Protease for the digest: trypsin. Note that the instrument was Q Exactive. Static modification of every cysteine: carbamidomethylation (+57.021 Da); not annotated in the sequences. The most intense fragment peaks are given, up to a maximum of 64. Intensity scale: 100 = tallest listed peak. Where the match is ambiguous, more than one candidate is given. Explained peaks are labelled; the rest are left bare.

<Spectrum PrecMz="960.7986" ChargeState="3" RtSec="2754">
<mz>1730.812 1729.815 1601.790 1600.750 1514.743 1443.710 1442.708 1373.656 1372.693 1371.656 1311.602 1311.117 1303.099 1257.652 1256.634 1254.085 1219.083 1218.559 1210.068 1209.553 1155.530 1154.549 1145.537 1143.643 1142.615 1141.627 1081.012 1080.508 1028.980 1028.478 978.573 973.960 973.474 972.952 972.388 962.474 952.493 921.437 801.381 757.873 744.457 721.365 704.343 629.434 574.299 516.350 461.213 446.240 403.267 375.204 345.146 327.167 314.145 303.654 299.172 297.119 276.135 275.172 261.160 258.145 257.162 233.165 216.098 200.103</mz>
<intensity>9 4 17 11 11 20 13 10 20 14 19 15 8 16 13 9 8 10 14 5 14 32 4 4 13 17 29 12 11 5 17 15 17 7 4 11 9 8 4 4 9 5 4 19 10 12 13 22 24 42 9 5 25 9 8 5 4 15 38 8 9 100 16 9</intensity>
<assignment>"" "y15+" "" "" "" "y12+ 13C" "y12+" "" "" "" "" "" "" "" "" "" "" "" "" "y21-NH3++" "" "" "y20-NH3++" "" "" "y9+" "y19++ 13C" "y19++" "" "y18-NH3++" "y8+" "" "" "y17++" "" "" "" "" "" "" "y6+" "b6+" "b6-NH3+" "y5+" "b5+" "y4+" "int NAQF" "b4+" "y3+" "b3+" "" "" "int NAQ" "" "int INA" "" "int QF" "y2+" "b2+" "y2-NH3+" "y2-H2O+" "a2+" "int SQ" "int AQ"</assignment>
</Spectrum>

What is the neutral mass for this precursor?
The calculation (m/z − 1.00728) × 3 returns 2879.374 Da.

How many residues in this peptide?
25 residues.

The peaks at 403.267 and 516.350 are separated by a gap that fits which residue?
A difference of 113.083 is observed; it matches leucine or isoleucine (L/I), residue mass 113.084.

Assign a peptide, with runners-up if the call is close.
FINAQFSQSQESAADDYSFDLLKQK
How sure: almost certain, 99%

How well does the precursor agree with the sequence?
The deviation from the calculated m/z of 960.7944 is +4.4 ppm.

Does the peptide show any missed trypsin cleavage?
The sequence shows 1: after K23.

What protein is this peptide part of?
Peptidase (WL29_15405, A0A107YPJ8, Burkholderia ubonensis), residues 183 to 207 (other genes whose proteins hold it: 7).